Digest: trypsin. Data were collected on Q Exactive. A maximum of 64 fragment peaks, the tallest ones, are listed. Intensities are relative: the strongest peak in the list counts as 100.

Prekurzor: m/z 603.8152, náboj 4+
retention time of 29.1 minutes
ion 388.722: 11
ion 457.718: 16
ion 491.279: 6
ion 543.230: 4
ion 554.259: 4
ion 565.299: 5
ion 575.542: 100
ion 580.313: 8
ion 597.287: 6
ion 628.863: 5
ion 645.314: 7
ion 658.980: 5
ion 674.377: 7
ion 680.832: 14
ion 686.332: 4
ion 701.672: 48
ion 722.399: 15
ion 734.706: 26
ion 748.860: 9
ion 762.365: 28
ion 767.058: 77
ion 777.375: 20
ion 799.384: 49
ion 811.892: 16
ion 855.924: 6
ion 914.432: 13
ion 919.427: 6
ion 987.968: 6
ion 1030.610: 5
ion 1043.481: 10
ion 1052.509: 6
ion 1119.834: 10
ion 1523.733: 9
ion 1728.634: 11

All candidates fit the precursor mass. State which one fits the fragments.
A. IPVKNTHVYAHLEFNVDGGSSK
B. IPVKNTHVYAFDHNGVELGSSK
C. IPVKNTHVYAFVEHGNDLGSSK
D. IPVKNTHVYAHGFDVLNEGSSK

The answer is C. A count of matched b and y ions gives 10 for A, 11 for B, 15 for C and 10 for D.

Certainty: 99%
Fragment annotation: [(491.279, "y5"), (777.375, "y8"), (914.432, "y9"), (457.718, "y9++"), (1043.481, "y10"), (645.314, "y12++"), (680.832, "y13++"), (1523.733, "y14"), (762.365, "y14++"), (811.892, "y15++"), (987.968, "y18++"), (658.980, "y18+++"), (701.672, "y19+++"), (734.706, "y20+++"), (767.058, "y21+++"), (575.542, "y21++++")]